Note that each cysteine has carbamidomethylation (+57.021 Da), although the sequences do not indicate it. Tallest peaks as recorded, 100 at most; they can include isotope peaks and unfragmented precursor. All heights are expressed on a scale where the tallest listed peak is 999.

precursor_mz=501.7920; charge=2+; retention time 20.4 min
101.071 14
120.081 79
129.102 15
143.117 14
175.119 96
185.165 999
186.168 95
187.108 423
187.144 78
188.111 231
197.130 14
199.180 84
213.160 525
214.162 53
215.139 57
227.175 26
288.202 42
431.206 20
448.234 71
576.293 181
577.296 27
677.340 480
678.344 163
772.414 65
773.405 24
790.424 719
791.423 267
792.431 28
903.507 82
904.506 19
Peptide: VLLTQCLR (0.99)
Modifications: only the fixed ones; Chemical formula: C43H79N13O12S; Calculated monoisotopic mass: 1001.5692 Da; Mass error: +0.3 ppm; Explained intensity: 84%; Cleavages seen: 7 of 7; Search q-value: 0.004; Protein: Talin rod domain-containing protein 1 (TLNRD1, Q9H1K6); Position in protein: 300-307; Measured neutral mass: 1001.569 Da; Residues the ladder does not order: none
Fragment ions: 101.071 imm Q, 175.119 y1, 185.165 a2, 186.168 a2 isotope, 187.144 int. LT-CO, 197.130 int. LT-H2O, 199.180 int. LL-CO, 213.160 b2, 214.162 b2 isotope, 215.139 int. LT, 227.175 int. LL, 288.202 y2, 431.206 y3-NH3, 448.234 y3, 576.293 y4, 577.296 y4 isotope, 677.340 y5, 678.344 y5 isotope, 772.414 y6-H2O, 790.424 y6, 791.423 y6 isotope, 792.431 y6 2nd isotope, 903.507 y7, 904.506 y7 isotope

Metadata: The sample comes from Homo sapiens. Digestion: trypsin. The peptide ions were fragmented by HCD; the mass spectrometer was Orbitrap Fusion Lumos.